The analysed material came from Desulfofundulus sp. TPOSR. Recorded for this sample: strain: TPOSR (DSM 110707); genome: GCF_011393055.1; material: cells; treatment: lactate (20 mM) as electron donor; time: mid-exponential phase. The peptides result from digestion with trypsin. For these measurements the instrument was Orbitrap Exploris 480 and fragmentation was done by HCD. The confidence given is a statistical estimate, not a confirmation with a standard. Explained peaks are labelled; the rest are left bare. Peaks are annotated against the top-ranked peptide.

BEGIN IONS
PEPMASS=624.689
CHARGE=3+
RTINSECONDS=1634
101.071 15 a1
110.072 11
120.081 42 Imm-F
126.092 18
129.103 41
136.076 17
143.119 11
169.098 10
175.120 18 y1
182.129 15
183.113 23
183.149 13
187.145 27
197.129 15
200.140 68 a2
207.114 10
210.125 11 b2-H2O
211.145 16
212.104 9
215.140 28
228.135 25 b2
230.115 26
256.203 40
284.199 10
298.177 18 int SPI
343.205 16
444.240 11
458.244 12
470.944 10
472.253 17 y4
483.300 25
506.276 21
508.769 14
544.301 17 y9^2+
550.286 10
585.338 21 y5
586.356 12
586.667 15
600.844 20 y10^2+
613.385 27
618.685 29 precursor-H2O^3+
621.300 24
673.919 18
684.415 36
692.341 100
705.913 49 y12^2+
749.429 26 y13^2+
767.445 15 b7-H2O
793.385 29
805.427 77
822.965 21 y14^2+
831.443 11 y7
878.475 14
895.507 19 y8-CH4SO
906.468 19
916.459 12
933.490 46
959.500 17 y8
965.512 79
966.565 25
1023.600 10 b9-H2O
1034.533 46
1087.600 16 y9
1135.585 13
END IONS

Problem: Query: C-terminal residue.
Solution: Arginine, symbol R.

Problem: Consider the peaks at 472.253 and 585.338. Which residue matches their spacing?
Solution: Difference 113.085, in line with leucine or isoleucine (L/I) (residue mass 113.084).

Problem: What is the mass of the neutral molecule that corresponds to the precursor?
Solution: 1871.045 Da = 3 × (m/z − 1.00728).

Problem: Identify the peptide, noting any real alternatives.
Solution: QVFSPIIKQM[Oxidation]VIEAPR
Confidence in the match: 0.99
Alternative assignments: none
Probably co-isolated: LTTQIADSIMR (2+), giving 215.140 is b2, 506.276 is y4, 621.300 is y5, 692.341 is y6, 805.427 is y7, 933.490 is y8, 1034.533 is y9, 1135.585 is y10